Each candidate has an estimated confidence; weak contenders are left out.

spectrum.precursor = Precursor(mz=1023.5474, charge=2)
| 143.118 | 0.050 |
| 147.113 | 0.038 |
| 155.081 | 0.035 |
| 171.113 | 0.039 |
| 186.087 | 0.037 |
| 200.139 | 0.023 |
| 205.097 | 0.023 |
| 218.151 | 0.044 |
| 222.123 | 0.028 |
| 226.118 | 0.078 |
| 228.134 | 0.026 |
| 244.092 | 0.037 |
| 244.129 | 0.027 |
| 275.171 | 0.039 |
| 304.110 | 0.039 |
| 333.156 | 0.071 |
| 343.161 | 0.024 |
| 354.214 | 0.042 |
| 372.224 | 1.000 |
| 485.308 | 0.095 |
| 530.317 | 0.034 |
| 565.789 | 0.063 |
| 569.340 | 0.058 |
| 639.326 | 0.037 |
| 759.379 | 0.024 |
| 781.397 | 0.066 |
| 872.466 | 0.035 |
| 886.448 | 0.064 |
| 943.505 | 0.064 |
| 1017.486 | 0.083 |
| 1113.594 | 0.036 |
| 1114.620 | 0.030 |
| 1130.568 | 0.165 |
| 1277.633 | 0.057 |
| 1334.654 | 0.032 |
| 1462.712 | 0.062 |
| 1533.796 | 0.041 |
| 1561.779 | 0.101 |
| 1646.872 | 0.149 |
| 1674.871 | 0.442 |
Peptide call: [+57.0215]-RLLEGMEMIFGQVIPGAK
Posterior probability: 35%
Could also be: RLLEGM[+57.0215]EMIFGQVIPGAK (prob. 15%); RLLE[+57.0215]GMEMIFGQVIPGAK (prob. 10%); RLLEGME[+57.0215]MIFGQVIPGAK (prob. 5%)
Precursor neutral mass: 2045.080 Da
Annotated peaks, taking the likeliest candidate: 147.11 (y(1)), 155.08 (int(PG)), 186.09 (int(GQ)), 200.14 (y(2)-H2O), 205.10 (int(FG)), 218.15 (y(2)), 226.12 (int(PGA)), 228.13 (int(QV)), 275.17 (y(3)), 333.16 (int(FGQ)), 354.21 (y(4)-H2O), 372.22 (y(4)), 485.31 (y(5)), 565.79 (b(9)^2), 569.34 (b(4)), 639.33 (b(10)^2), 781.40 (b(13)^2), 886.45 (b(7)), 1017.49 (b(8)), 1130.57 (b(9)), 1277.63 (b(10)), 1334.65 (b(11)), 1462.71 (b(12)), 1533.80 (a(13)), 1561.78 (b(13)), 1646.87 (a(14)), 1674.87 (b(14))

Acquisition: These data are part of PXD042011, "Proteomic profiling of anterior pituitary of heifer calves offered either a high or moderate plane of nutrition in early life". The origin of the sample is Bos taurus. Sample details: material: anterior pituitary; time: 21 weeks of age. Proteins were proteolysed with trypsin. Fragmentation: HCD; instrument: Q Exactive HF.